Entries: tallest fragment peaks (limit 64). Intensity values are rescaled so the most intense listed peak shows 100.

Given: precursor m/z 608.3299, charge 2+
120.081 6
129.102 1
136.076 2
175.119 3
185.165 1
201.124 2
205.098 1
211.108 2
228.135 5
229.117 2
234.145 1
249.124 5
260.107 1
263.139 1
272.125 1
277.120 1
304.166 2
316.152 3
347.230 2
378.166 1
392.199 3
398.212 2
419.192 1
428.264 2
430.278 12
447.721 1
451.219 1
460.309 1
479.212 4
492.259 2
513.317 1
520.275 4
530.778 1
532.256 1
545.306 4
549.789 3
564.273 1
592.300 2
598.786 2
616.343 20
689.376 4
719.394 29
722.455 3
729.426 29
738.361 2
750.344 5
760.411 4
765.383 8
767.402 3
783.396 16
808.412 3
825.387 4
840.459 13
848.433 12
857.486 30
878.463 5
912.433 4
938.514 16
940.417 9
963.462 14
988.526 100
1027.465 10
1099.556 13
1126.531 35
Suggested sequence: VQMQLADALAR - confident
Modifications: none; Monoisotopic mass: 1214.6441 Da; Share of listed intensity explained: 49%; Bond coverage: 7 of 10; Protein: Importin-alpha re-exporter, putative (BN1205_056990, A0A125YW03); Location: 121-131; Taxon: Toxoplasma gondii; Measured neutral mass: 1214.645 Da
Identified fragments:
* 175.119 = y1 +R
* 430.278 = y4 +ALA
* 545.306 = y5 +D
* 616.343 = y6 +A
* 729.426 = y7 +L
* 857.486 = y8 +Q
* 988.526 = y9 +M
* 228.135 = b2 +VQ
* 840.459 = y8-NH3
* 1099.556 = y10-NH3
* 549.789 = y10-H2O²⁺
* 211.108 = b2-NH3
* 260.107 = internal QM

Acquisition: Organisms in this study: Homo sapiens and Toxoplasma gondii RH. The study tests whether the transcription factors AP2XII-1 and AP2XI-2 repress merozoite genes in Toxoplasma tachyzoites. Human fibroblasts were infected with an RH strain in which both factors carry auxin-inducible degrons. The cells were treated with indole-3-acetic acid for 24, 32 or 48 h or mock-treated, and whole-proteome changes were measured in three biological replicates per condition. Experimental condition: strain: RH AP2XII-1 mAID / AP2XI-2 mAID; material: infected human foreskin fibroblast cells; genotype: AP2XII-1 and AP2XI-2 conditional double knockdown (auxin-inducible degron); treatment: indole-3-acetic acid (AP2 depletion); time: 48 h; medium: DMEM with 10% fetal bovine serum. For digestion, trypsin was used. Measured on Q Exactive HF.